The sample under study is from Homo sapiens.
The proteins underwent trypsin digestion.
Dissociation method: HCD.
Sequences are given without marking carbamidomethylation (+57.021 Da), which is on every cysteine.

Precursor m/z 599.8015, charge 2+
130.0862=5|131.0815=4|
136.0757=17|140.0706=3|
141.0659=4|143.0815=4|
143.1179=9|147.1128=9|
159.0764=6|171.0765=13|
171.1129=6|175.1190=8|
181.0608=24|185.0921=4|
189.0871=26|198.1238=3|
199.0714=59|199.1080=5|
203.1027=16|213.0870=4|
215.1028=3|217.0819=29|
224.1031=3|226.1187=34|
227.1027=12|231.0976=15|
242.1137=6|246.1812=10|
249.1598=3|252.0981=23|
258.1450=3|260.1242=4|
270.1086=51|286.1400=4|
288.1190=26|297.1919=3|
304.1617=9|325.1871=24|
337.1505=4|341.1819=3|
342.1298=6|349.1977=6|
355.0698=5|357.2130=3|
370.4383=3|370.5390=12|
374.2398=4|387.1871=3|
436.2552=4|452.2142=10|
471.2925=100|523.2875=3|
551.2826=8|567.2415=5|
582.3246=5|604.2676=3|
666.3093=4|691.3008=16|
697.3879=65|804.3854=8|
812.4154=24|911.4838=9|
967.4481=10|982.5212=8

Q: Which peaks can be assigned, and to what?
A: y1 at 147.1128; y2 at 246.1812; y3 at 374.2398; y4 at 471.2925; y6 at 697.3879; y6++ at 349.1977; y7 at 812.4154; y8 at 911.4838; y9 at 982.5212; b2 at 217.0819; b3 at 288.1190; b4 at 387.1871; y1-NH3 at 130.0862; y3-NH3 at 357.2130; y5-H2O at 582.3246; b2-H2O at 199.0714; b3-H2O at 270.1086; a2 at 189.0871; a3 at 260.1242; internal SA-CO at 131.0815; internal SA-H2O at 141.0659; internal AV-CO at 143.1179; internal SA at 159.0764; internal AV at 171.1129; internal DP-CO at 185.0921; internal PQ-CO at 198.1238; internal PE-CO at 199.1080; internal DP at 213.0870; internal VD at 215.1028; internal PQ at 226.1187; internal PE at 227.1027; internal SAV at 258.1450; internal AVD at 286.1400; internal PQV at 325.1871; internal DPE at 342.1298; internal PEPQ at 452.2142; internal PEPQV at 551.2826

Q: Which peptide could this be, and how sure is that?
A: (+42.01)-SSAVDPEPQVK
Match probability: 99%
Not ruled out: none found

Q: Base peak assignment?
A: m/z 471.2925 is assigned as y4, that is, the last 4 residues (PQVK), charge 1+.

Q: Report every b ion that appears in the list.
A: b2, b3 and b4.